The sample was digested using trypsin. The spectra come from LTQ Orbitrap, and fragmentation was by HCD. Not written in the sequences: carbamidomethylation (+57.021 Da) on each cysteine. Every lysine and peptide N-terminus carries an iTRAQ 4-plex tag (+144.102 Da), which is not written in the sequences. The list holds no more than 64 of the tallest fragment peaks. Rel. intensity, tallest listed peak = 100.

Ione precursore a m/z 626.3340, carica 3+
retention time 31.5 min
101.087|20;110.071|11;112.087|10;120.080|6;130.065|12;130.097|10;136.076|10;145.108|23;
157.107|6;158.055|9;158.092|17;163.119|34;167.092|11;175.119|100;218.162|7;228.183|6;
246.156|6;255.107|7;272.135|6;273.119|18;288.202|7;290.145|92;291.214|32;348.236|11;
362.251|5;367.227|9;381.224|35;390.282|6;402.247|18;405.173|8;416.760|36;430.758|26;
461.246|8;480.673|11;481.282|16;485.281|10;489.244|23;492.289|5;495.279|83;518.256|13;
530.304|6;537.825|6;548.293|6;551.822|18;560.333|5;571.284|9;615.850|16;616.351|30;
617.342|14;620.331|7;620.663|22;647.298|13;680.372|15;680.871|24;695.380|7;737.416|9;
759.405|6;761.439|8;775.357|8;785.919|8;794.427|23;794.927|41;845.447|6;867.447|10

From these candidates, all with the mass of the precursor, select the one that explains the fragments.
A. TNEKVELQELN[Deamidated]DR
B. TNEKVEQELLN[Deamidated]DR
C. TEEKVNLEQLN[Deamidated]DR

The answer is A.

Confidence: 0.99
Assigned peaks: 112.087 [imm(R-17)]; 145.108 [intact tag]; 157.107 [y1-18]; 158.092 [y1-17]; 175.119 [y1]; 218.162 [a1]; 246.156 [b1]; 272.135 [y2-18]; 273.119 [y2-17]; 290.145 [y2]; 381.224 [b4^2+]; 402.247 [int(EK)]; 405.173 [y3]; 430.758 [b5^2+]; 461.246 [a3]; 489.244 [b3]; 495.279 [b6^2+]; 518.256 [y4]; 551.822 [b7^2+]; 615.850 [b8^2+]; 620.331 [precursor-18^3+]; 620.663 [precursor-17^3+]; 647.298 [y5]; 680.372 [b9^2+]; 680.871 [b9^2+ iso1]; 759.405 [y11^2+]; 761.439 [b4]; 775.357 [y6]; 785.919 [b11-17^2+]; 794.427 [b11^2+]; 794.927 [b11^2+ iso1]